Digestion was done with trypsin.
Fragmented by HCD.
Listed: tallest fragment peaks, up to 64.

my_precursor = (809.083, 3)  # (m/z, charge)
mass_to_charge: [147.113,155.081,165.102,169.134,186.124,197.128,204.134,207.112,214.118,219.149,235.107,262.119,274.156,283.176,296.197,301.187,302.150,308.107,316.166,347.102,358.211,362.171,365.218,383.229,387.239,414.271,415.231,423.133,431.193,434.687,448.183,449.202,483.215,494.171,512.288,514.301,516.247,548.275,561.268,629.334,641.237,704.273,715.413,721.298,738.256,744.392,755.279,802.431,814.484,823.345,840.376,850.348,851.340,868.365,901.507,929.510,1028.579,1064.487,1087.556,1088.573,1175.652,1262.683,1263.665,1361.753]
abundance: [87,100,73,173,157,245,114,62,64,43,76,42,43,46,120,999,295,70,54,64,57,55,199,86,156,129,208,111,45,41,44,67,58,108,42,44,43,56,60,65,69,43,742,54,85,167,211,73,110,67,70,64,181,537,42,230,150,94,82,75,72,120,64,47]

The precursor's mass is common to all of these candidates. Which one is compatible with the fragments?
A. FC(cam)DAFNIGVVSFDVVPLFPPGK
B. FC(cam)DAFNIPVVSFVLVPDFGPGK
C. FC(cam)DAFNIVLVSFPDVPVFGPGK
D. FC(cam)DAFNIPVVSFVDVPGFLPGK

Answer: D
The number of matched b and y ions is 9 for A, 16 for B, 10 for C and 19 for D.

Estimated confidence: 0.99
Interpreted peaks: 147.113 is y1+ | 155.081 is int PG | 169.134 is int PV-CO | 186.124 is y2-H2O+ | 197.128 is int PV | 204.134 is y2+ | 207.112 is int SF-CO | 235.107 is int SF | 262.119 is int FN | 283.176 is y3-H2O+ | 296.197 is int PVV | 301.187 is y3+ | 302.150 is int PGF | 308.107 is b2+ | 347.102 is int C(cam)DA | 358.211 is y7++ | 362.171 is int FVD | 383.229 is int PVVS | 414.271 is y4+ | 415.231 is int PGFL | 423.133 is b3+ | 448.183 is int DAFN | 449.202 is int SFVD | 494.171 is b4+ | 512.288 is int PGFLP | 641.237 is b5+ | 715.413 is y7+ | 738.256 is b6-NH3+ | 755.279 is b6+ | 814.484 is y8+ | 840.376 is a7+ | 850.348 is b7-H2O+ | 851.340 is b7-NH3+ | 868.365 is b7+ | 929.510 is y9+ | 1028.579 is y10+ | 1064.487 is b9+ | 1175.652 is y11+ | 1262.683 is y12+ | 1361.753 is y13+